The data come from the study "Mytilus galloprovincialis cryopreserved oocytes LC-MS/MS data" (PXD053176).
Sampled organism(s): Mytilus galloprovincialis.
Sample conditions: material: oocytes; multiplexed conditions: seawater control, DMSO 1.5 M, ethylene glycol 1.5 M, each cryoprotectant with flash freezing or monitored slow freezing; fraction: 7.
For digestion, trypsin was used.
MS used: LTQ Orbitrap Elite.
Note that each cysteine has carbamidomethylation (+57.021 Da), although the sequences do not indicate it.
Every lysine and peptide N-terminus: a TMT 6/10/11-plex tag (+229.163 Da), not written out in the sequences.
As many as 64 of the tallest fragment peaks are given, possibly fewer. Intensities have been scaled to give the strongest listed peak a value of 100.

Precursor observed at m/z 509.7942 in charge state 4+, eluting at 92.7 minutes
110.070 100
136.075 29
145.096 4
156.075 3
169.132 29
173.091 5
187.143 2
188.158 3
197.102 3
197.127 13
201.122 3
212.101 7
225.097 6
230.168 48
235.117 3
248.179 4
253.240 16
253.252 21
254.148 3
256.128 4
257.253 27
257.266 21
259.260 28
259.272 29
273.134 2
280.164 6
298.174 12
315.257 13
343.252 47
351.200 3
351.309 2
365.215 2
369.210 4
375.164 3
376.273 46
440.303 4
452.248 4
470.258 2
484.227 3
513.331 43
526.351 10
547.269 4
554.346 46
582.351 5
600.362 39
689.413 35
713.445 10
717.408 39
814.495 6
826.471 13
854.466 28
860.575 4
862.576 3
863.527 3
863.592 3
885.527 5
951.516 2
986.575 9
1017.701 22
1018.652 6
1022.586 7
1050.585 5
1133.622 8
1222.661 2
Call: LPNYHPVTATLSHK, 99%
Formula: C88[13C]8H152N22[15N]2O24
Error: -7.0 ppm
Cleavages seen: 13 of 13
Protein: Vitellinogen open beta-sheet domain-containing protein (MGAL_10B011716, A0A8B6HL13)
Position in protein: 1384-1397
Precursor neutral mass: 2035.148 Da
Order not fixed by the main ion series: none
Identified fragments: y1 376.27, y2 513.33, y3 600.36, y4 713.45, y5 814.50, y6 885.53, y7 986.58, b1 343.25, b2 440.30, b3 554.35, b4 717.41, b5 854.47, b6 951.52, b7 1050.59, b9 1222.66, y3-H2O 582.35, b8-H2O 1133.62, a1 315.26, a3 526.35, a4 689.41, a5 826.47, a7 1022.59, TA-CO internal 145.10, PV-CO internal 169.13, TA internal 173.09, SH-CO internal 197.10, PV internal 197.13, VT internal 201.12, PN internal 212.10, SH internal 225.10, HP internal 235.12, PVT-H2O internal 280.16, PVT internal 298.17, PVTA internal 369.21, PNY internal 375.16, PVTAT internal 470.26, Imm-H 110.07, Imm-Y 136.08, cleaved tag 230.17